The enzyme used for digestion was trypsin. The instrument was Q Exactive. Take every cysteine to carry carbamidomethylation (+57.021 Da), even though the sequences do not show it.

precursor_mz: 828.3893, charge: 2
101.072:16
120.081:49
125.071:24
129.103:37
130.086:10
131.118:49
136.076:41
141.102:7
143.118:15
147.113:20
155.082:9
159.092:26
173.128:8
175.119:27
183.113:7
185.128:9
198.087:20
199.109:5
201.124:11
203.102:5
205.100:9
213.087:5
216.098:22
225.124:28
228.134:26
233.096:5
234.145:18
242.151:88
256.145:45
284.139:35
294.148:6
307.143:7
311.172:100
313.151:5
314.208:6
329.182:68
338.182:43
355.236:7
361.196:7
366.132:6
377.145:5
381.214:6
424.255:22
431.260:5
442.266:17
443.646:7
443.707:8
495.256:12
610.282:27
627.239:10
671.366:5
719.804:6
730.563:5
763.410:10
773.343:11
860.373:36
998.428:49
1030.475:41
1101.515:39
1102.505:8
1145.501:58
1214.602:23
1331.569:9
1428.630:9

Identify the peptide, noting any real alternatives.
INPWFGSIQCDYR 0.99

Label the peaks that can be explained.
101.07: imm. Q
120.08: imm. F
136.08: imm. Y
159.09: imm. W
175.12: y(1)
228.13: b(2)
338.18: y(2)
998.43: y(8)
1145.50: y(9)
1331.57: y(10)
1428.63: y(11)
Likely also present: IQSIIAGISYDNFSK, 2+, precursor 828.44. Ions: y(1) 147.11, y(2) 234.15, b(2) 242.15, b(3) 329.18, y(3) 381.21, b(4) 442.27, y(4) 495.26, y(5) 610.28, y(6) 773.34, y(7) 860.37, y(9) 1030.48, y(10) 1101.52, y(11) 1214.60